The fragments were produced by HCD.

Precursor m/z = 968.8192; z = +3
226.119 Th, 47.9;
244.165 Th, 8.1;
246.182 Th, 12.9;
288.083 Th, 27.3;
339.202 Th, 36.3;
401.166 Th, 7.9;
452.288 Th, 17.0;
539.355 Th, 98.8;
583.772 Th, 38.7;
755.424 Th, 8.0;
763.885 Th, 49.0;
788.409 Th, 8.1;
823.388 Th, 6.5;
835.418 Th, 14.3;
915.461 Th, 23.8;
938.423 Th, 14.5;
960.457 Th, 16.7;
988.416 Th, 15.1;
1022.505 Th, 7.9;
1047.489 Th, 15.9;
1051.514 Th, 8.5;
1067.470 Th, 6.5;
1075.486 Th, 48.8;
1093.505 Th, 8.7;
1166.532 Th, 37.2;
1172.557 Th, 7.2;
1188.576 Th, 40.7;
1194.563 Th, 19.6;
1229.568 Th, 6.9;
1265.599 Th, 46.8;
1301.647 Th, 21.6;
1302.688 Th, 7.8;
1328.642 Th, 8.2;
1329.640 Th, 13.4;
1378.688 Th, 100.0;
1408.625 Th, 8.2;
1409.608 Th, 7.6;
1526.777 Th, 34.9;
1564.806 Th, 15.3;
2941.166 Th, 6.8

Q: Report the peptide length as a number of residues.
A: 26 amino acid residues.

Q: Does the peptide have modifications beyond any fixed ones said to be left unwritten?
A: Yes, report deamidation on N2, carbamidomethylation on C18 and carbamidomethylation on C19.

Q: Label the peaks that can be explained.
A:
* 246.182 = y2
* 539.355 = y5
* 755.424 = y7
* 915.461 = y8
* 1075.486 = y9
* 1188.576 = y10
* 1301.647 = y11
* 1526.777 = y13
* 763.885 = y13++
* 401.166 = b4
* 823.388 = b8
* 938.423 = b9
* 1051.514 = b10
* 1166.532 = b11
* 583.772 = b11++
* 1265.599 = b12
* 1378.688 = b13
* 226.119 = int. PQ
* 339.202 = int. LPQ
* 452.288 = int. LPQI

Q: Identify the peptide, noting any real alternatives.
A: VN(+0.98)GEVSHVDIDVLPQIIC(+57.02)C(+57.02)SEPPVVK
Conf.: high, 99%
Next best: n/a